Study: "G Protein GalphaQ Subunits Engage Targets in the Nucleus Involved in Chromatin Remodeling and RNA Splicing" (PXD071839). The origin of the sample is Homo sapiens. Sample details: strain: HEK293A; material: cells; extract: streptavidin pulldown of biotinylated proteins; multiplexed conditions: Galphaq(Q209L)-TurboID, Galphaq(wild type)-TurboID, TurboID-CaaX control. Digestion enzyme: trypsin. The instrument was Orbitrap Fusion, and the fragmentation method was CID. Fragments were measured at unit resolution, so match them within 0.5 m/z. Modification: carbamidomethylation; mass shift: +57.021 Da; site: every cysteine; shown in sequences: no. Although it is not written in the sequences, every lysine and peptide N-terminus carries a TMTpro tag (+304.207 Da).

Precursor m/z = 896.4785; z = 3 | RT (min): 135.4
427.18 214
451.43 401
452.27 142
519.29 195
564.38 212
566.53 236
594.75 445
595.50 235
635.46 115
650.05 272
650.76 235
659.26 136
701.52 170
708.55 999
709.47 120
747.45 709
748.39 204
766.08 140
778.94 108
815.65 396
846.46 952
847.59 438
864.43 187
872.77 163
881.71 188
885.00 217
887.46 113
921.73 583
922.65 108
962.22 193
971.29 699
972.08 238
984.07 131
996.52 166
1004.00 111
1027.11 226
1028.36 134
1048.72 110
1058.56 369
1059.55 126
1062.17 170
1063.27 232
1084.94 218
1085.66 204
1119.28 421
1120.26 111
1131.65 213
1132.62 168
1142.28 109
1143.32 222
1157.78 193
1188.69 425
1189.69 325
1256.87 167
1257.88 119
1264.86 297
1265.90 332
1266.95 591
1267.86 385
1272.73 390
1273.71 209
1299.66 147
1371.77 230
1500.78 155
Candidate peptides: {"VDIDVPDVDVQGPDW[+31.9898]HLK": "85%", "something else": "15%"}
Formula: C108[13C]14H189N25[15N]4O38
Explained intensity: 63%
Cleavages seen: 13 of 17
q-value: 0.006
Organism: Homo sapiens
Precursor neutral mass: 2686.414 Da
Fragment assignments:
y1	451.43
y2	564.38
y3	701.52
y6	1131.65
y6++	566.53
y7	1188.69
y7++	594.75
y9++	708.55
y10++	766.08
y11++	815.65
y13++	921.73
y14++	971.29
y16++	1084.94
b2	519.29
b4	747.45
b5	846.46
b7	1058.56
b8	1157.78
b9	1272.73
b10	1371.77
b12++	778.94
b14++	885.00
b17++	1119.28
y8-NH3	1299.66
y14-H2O++	962.22
y1 isotope	452.27
b4 isotope	748.39
b5 isotope	847.59
b7 isotope	1059.55
y6 isotope	1132.62
y7 isotope	1189.69
b9 isotope	1273.71